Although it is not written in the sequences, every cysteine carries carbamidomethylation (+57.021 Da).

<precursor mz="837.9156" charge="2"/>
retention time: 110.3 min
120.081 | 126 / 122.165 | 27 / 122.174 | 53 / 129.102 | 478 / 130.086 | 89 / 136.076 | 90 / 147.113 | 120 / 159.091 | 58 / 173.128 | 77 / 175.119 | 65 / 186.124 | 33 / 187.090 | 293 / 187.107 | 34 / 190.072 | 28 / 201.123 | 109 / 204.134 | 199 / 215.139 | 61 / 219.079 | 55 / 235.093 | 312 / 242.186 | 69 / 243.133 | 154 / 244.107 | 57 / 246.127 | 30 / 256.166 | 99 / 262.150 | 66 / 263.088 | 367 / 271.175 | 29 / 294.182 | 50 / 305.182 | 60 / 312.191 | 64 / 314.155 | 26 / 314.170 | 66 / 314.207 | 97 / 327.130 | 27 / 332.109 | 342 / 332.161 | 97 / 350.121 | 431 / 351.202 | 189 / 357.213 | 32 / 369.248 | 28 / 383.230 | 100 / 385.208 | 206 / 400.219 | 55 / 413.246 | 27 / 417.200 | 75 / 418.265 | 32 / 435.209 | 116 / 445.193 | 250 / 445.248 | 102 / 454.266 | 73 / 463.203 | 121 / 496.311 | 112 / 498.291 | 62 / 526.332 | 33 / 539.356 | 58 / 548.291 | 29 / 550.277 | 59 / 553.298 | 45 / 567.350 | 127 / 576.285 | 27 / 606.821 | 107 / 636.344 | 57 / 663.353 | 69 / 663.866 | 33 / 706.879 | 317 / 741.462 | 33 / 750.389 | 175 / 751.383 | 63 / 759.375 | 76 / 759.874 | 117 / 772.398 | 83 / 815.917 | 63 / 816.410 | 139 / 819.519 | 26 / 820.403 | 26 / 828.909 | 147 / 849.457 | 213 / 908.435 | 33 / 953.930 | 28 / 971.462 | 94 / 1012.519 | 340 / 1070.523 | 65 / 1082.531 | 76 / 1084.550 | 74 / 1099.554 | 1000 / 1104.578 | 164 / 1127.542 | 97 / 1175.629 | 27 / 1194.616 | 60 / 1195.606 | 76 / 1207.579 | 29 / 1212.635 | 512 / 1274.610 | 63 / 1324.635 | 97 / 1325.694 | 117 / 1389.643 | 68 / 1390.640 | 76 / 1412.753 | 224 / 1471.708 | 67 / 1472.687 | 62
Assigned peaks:
mz,ion
147.113,y1 +K
204.134,y2 +G
351.202,y3 +F
636.344,y5 +RE
750.389,y6 +N
849.457,y7 +V
1012.519,y8 +Y
1099.554,y9 +S
550.277,y9^2+
1212.635,y10 +L
606.821,y10^2+
1412.753,y12 +SL
706.879,y12^2+
772.398,y13^2+ +M
263.088,b2 +MM
350.121,b3 +S
463.203,b4 +L
576.285,b5 +L
1195.606,b10
1324.635,b11 +E
1471.708,b12 +F
129.102,y1-H2O
130.086,y1-NH3
186.124,y2-H2O
187.107,y2-NH3
1082.531,y9-NH3
1194.616,y10-H2O
332.109,b3-H2O
445.193,b4-H2O
235.093,a2
435.209,a4
548.291,a5
828.909,p-H2O^2+
173.128,int SL-CO
201.123,int SL
219.079,int MS
314.155,int MSL-H2O
314.207,int SLL
332.161,int MSL
445.248,int MSLL
120.081,imm. F
136.076,imm. Y
Candidate: MMSLLSYVNREFGK (fairly high)
PTMs: none
Chemical formula: C74H119N19O21S2
Explained intensity: 65%
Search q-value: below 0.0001
Order not shown by the fragments: none

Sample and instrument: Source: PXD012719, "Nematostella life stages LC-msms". Sample: Nematostella vectensis. Enzymatic digestion was performed using trypsin. Instrument = Q Exactive; fragmentation = HCD.